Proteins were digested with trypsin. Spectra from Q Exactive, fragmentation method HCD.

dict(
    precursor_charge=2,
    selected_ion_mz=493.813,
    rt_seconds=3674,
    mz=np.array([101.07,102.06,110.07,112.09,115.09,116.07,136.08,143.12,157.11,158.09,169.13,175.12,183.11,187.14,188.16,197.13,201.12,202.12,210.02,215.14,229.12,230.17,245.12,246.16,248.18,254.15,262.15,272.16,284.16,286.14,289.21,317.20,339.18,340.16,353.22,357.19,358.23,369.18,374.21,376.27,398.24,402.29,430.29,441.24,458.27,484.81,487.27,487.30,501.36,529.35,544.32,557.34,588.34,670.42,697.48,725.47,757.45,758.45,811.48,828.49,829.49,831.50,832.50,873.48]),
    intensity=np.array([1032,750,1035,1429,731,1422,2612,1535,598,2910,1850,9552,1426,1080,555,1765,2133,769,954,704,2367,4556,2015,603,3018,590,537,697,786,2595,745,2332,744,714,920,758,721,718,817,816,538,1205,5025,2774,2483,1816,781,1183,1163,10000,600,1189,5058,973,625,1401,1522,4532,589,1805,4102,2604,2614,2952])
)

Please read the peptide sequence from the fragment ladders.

The precursor sits at m/z 493.813 with charge 2+, so the neutral mass is 985.611 Da.

Beginning at water plus a proton (19.018), read the y ions from the C-terminus:
y1 175.12: +156.10 = R
y2 262.15: +87.03 = S
y4 458.27: +196.12 = a gap that fits P + V (order open)
y5 557.34: +99.07 = V
y6 670.42: +113.08 = L/I
What remains between the final y ion and the whole peptide (MH+)? 316.20 = S with the terminal +229.16

With a proton (1.007) as the starting point, the b ladder from the N-terminus reads:
b1 317.20: +316.19 = S with the terminal +229.16
b2 430.29: +113.09 = L/I
b3 529.35: +99.06 = V
b5 725.47: +196.12 = a gap that fits P + V (order open)
Delta mass, final b ion to full peptide (MH+ minus water): 243.14 = a gap that fits R + S (order open)

Combined: (tmt)-SLV[196.12 Da]SR. These steps give only the mass of each gap. Each L may be isoleucine.

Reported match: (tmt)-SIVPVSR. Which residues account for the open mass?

196.12 Da is PV, whose residues add up to 196.121.
Total: 985.612 Da calculated, 985.611 Da from the precursor.

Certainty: firm, 98%
Annotated peaks: 112.09 [imm. R-NH3], 157.11 [y1-H2O], 158.09 [y1-NH3], 175.12 [y1], 230.17 [tag ion], 245.12 [y2-NH3], 262.15 [y2], 284.16 [PVS internal], 289.21 [a1], 317.20 [b1], 402.29 [a2], 430.29 [b2], 441.24 [y4-NH3], 458.27 [y4], 484.81 [p-H2O^2], 501.36 [a3], 529.35 [b3], 557.34 [y5], 670.42 [y6], 697.48 [a5], 725.47 [b5]